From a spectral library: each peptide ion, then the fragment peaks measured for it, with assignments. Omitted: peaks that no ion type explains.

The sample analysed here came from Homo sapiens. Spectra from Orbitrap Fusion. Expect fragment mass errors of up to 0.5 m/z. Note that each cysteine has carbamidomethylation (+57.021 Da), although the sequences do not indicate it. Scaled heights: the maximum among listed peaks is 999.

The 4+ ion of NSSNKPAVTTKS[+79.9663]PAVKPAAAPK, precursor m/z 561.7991
174.0 351 a2
202.1 270 b2
226.1 522 y2-H2O
244.1 852 y2
277.7 611 y6++
439.2 221 y5-H2O
475.4 652 y10++
500.9 222 b10++
554.3 999 y6
555.3 328 y6 13C
574.0 250 y12-H3PO4++
624.4 260 y13-H3PO4++
674.9 425 y14-H3PO4++
682.4 449 y7
781.5 400 y8
808.6 386 y17-H3PO4++ or y16++
857.5 281 y17++
949.6 400 y10
950.5 224 y10 13C
Confidence in the match: fairly high